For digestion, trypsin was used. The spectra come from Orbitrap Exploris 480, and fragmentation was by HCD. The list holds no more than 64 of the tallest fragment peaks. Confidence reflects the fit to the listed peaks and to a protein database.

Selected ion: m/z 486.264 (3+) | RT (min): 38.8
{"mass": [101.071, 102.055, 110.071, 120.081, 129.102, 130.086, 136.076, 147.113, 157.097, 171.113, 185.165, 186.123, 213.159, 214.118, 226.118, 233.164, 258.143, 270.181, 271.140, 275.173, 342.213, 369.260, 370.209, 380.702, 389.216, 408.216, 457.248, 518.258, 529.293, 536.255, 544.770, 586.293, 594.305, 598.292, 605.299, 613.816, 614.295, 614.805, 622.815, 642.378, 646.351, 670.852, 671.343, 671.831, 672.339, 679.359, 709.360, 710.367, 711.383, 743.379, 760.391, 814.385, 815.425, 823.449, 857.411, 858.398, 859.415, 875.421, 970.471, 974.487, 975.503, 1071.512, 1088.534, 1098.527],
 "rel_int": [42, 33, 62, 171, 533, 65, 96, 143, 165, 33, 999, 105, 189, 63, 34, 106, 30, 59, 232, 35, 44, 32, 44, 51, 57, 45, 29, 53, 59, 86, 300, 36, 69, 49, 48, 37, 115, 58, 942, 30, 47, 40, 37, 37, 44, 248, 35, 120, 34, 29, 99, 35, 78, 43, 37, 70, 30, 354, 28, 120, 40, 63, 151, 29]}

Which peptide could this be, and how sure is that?
VIGVNVDNKENQK 99%

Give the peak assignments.
101.07  imm Q
102.06  imm E
129.10  y1-H2O+
130.09  y1-NH3+
147.11  y1+
157.10  internal GV
171.11  internal IG
185.17  a2+
186.12  internal VN-CO
213.16  b2+
214.12  internal VN
258.14  y2-NH3+
270.18  b3+
271.14  internal GVN
275.17  y2+
370.21  internal GVNV
380.70  y6++
389.22  y3+
518.26  y4+
536.26  y9-NH3++
544.77  y9++
594.31  y10++
613.82  y11-H2O++
614.30  y11-NH3++
622.82  y11++
646.35  y5+
670.85  y12-NH3++
679.36  y12++
743.38  y6-NH3+
760.39  y6+
857.41  y7-H2O+
858.40  y7-NH3+
875.42  y7+
974.49  y8+
1071.51  y9-NH3+
1088.53  y9+

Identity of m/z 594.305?
The ion y10++ accounts for m/z 594.305: the last 10 residues (VNVDNKENQK), charge 2+.

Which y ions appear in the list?
y1, y2, y3, y4, y5, y6, y7, y8, y9, y10, y11 and y12.

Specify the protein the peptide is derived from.
Calcineurin-like phosphoesterase (BILFYP9_01370, A0A6N2T1T0, Bacteroides intestinalis), residues 349 to 361; the same sequence is also encoded elsewhere (other genes: 5).